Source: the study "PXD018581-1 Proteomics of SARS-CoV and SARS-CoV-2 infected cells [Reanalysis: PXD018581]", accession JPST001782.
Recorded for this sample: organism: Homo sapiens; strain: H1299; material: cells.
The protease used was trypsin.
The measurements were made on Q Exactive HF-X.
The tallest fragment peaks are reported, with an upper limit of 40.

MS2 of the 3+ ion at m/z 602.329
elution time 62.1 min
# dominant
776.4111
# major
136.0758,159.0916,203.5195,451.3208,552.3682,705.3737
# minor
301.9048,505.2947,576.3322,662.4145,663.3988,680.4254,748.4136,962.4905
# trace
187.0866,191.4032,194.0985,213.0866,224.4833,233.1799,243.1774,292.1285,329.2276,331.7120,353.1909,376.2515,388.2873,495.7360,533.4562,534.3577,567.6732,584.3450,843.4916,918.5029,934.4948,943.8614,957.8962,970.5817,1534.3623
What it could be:
1. (+304.21)-AEAEAWYQTK(+304.21) (confidence 0.99)
Modified residues: a TMTpro tag on the N-terminus and a TMTpro tag on K10 | Elemental formula: C70[13C]14H127N15[15N]4O24 | Calculated mass: 1803.9652 Da | Explained intensity: 77% | Backbone bonds with an ion: 9 of 9 | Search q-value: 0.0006 | Precursor neutral mass: 1803.965 Da | Residues whose order the peaks leave open: none
Peak labels: [(776.4111, "b5"), (159.0916, "imm. W"), (705.3737, "b4"), (552.3682, "y2"), (136.0758, "imm. Y"), (451.3208, "y1"), (962.4905, "b6"), (680.4254, "y3"), (663.3988, "y3-NH3"), (576.3322, "b3"), (505.2947, "b2"), (748.4136, "a5"), (662.4145, "y3-H2O"), (843.4916, "y4"), (934.4948, "a6"), (292.1285, "internal-YQ"), (534.3577, "y2-H2O"), (331.7120, "y3-H2O++"), (376.2515, "b1")]